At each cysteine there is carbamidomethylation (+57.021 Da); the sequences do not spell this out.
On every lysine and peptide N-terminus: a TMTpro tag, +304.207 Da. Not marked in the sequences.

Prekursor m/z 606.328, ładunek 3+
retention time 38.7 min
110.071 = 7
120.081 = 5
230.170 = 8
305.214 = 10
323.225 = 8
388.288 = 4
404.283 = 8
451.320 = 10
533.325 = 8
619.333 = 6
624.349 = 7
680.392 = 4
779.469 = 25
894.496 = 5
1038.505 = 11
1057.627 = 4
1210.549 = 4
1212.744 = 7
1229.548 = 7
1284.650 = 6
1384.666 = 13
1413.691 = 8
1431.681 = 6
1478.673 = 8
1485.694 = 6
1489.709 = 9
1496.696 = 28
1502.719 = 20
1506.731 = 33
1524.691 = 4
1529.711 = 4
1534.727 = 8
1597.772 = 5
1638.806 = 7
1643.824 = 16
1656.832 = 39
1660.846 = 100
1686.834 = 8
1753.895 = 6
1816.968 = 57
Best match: VEFNEDGDRK
Reliability: secure
Theoretical neutral mass: 1815.9612 Da
Intensity explained: 30%
Cleavages seen: 7 of 9
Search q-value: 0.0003
From protein: Glutamate receptor ionotropic, NMDA 1 (Grin1, P35439)
Observed mass: 1815.962 Da
Marked peaks: imm F = 120.081, intact tag = 305.214, b1 = 404.283, y1 = 451.320, b2 = 533.325, b3 = 680.392, y4 = 779.469, y5 = 894.496, b6 = 1038.505, b8 = 1210.549, y8 = 1284.650, y9 = 1413.691, precursor = 1816.968

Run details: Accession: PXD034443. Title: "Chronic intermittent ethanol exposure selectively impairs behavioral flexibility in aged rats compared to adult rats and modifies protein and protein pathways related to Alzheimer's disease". Sample organism: Rattus norvegicus. Experimental condition: material: hippocampus; time: young adult (8 weeks old at start); tmt mix: ethanol gavage and water gavage rats; fraction: 19. Digestion of the proteins employed trypsin. For these measurements the instrument was Q Exactive HF.